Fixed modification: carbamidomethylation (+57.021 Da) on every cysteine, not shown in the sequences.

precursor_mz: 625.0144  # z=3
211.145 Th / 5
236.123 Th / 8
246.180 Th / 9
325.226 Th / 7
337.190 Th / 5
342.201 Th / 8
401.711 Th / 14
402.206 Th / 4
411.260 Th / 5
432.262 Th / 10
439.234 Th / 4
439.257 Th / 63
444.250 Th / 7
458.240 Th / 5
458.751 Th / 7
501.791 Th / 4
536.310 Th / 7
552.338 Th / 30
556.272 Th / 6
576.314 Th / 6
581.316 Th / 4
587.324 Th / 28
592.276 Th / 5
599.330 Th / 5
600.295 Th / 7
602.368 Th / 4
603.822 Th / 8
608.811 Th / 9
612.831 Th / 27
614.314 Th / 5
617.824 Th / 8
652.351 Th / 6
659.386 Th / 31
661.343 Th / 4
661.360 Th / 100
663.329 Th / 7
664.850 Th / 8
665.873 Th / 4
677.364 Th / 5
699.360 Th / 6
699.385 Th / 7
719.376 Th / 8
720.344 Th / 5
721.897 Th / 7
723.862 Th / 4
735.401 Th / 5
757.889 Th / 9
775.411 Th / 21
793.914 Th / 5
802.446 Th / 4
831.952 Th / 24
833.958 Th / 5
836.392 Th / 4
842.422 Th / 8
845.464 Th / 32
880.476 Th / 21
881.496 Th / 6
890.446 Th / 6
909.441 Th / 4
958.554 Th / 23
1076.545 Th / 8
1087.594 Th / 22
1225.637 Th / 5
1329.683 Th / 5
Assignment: LPIIDPHEIWGGLWVK - 99%
Mods: none | Elemental formula: C92H137N21O21 | Monoisotopic mass: 1872.0298 Da | Precursor mass error: -4.5 ppm | Intensity explained: 67% | Cleavages seen: 13 of 15 | Measured neutral mass: 1872.021 Da
Ions assigned: y2 246.180, y3 432.262, y5 602.368, y6 659.386, y7 845.464, y8 958.554, y9 1087.594, y10^2 612.831, y11^2 661.360, y13^2 775.411, y14^2 831.952, y15^2 880.476, y15^3 587.324, b2 211.145, b5 552.338, b12^2 664.850, y10-18^2 603.822, y11-18^2 652.351, internal-IID 342.201, internal-PIID 439.257, internal-PIIDP 536.310, internal-PHEIW 663.329, internal-PHEIWG 720.344

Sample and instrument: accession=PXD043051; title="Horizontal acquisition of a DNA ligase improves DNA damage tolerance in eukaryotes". This sample is of Adineta vaga origin. Protein cleavage by trypsin. MS used: timsTOF Pro.